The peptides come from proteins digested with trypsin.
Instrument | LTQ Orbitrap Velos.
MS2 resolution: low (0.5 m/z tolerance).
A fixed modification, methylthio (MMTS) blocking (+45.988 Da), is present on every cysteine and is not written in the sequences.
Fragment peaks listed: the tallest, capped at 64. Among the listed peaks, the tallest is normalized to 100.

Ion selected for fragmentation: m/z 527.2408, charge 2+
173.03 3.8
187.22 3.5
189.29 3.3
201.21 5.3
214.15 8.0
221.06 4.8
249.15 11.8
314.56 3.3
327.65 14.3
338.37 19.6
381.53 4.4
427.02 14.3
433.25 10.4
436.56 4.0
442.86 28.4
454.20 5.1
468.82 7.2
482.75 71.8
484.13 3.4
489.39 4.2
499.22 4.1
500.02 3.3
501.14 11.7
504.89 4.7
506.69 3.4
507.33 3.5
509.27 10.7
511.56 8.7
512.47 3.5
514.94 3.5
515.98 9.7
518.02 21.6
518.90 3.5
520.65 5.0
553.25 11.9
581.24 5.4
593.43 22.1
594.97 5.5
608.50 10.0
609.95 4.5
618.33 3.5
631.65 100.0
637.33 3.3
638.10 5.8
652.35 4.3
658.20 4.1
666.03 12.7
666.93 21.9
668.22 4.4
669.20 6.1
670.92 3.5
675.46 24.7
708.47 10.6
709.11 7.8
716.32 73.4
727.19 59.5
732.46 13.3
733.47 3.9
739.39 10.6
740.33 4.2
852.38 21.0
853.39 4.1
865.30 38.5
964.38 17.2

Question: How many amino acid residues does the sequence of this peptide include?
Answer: 9 residues in total.

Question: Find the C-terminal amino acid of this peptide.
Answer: Alanine, written A.

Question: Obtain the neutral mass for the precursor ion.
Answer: 1052.467 Da, where the mass equals 2 times (m/z − 1.00728).

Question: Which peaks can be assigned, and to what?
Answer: 501.14 -> y4, 727.19 -> y6 +PE, 214.15 -> b2 +VN, 553.25 -> b5 +IPE, 716.32 -> b6 +Y, 865.30 -> b7 +C, 964.38 -> b8 +V, 518.02 -> precursor-H2O²⁺

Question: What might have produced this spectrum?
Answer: VNIPEYCVA (confidence 99%)

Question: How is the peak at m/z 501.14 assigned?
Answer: m/z 501.14 is labelled y4, which refers to the last 4 residues (YCVA), charge 1+.

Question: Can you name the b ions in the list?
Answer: b2, b5, b6, b7 and b8.